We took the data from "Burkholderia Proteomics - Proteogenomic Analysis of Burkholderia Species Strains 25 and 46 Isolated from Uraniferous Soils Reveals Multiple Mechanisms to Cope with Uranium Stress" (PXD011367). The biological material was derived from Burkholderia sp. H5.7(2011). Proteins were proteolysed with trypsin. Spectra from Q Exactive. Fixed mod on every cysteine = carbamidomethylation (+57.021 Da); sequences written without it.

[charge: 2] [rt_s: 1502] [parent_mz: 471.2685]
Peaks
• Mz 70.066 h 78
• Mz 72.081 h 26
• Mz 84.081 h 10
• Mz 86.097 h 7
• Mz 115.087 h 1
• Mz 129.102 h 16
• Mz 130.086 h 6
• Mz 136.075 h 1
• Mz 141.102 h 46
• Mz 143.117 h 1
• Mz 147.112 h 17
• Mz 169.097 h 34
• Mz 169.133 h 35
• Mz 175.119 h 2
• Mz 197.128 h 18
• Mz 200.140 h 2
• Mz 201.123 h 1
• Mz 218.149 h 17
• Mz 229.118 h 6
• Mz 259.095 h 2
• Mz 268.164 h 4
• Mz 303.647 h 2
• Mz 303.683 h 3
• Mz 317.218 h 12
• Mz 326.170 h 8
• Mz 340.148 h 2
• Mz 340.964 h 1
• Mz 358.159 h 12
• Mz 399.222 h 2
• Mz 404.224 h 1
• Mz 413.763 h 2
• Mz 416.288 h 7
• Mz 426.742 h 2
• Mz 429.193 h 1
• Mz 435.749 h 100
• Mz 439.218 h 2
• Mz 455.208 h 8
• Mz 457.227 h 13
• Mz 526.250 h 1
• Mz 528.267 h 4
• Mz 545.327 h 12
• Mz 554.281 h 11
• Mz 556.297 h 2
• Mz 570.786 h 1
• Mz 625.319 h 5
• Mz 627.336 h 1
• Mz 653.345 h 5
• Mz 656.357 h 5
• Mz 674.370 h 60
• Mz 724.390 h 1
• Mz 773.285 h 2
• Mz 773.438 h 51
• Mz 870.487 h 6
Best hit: APVEEVVAK (very strong)
PTMs: none
Chemical formula: C42H72N10O14
Calculated monoisotopic mass: 940.5229 Da
Explained intensity: 93%
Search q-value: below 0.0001
Residues whose order the peaks leave open: none
Fragment annotation:
- 70.066: Imm-P
- 72.081: Imm-V
- 84.081: Imm-K-NH3
- 129.102: y1-H2O
- 130.086: y1-NH3
- 141.102: a2
- 147.112: y1
- 169.097: b2
- 169.133: internal PV-CO
- 197.128: internal PV
- 200.140: y2-H2O
- 201.123: y2-NH3
- 218.149: y2
- 229.118: internal VE
- 268.164: b3
- 317.218: y3
- 326.170: internal PVE
- 340.148: internal VEE-H2O
- 358.159: internal VEE
- 399.222: internal EVVA
- 416.288: y4
- 426.742: y8-H2O^2
- 435.749: y8^2
- 457.227: internal VEEV
- 526.250: b5
- 545.327: y5
- 554.281: internal PVEEV
- 625.319: b6
- 653.345: internal PVEEVV
- 656.357: y6-H2O
- 674.370: y6
- 724.390: b7
- 773.438: y7
- 870.487: y8